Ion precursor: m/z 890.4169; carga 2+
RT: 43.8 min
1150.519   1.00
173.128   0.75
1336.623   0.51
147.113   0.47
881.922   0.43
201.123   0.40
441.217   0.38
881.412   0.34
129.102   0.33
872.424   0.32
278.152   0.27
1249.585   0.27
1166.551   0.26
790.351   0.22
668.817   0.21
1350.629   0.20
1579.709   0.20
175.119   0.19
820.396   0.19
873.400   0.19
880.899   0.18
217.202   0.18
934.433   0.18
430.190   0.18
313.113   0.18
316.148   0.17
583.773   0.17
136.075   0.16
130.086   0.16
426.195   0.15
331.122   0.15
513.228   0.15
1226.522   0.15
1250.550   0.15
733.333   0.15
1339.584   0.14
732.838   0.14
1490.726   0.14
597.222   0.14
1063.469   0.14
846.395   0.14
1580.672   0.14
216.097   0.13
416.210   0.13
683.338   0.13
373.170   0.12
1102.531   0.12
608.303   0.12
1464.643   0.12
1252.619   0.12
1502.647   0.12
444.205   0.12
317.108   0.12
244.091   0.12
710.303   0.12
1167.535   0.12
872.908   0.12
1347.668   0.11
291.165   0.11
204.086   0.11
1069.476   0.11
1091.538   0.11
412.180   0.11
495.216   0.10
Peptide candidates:
1) SLDGASVSENHEIYMK: high, 99%
PTMs: none
Formula: C75H118N20O28S
Error: +2.7 ppm
Bond coverage: 14 of 15
Measured neutral mass: 1778.819 Da
Assigned peaks: 1150.519 (y(9)); 173.128 (a(2)); 1336.623 (y(11)); 147.113 (y(1)); 201.123 (b(2)); 441.217 (y(3)); 881.412 (p-H2O 2+); 129.102 (y(1)-H2O); 278.152 (y(2)); 1249.585 (y(10)); 790.351 (y(14) 2+); 668.817 (y(11) 2+); 1579.709 (y(14)); 820.396 (y(6)); 934.433 (y(7)); 430.190 (int VSEN); 313.113 (int SEN-H2O); 316.148 (b(3)); 136.075 (immonium Y); 130.086 (y(1)-NH3); 426.195 (b(5)-H2O); 331.122 (int SEN); 513.228 (b(6)-H2O); 1226.522 (b(12)); 733.333 (y(13) 2+ iso1); 732.838 (y(13) 2+); 1063.469 (y(8)); 846.395 (b(9)); 216.097 (int GAS); 416.210 (a(5)); 683.338 (y(5)); 373.170 (b(4)); 1502.647 (b(14)); 444.205 (b(5)); 244.091 (int EN)

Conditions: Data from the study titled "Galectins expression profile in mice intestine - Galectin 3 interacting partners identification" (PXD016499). Sample: Mus musculus. The peptides result from digestion with trypsin. Fragment ions were generated by HCD.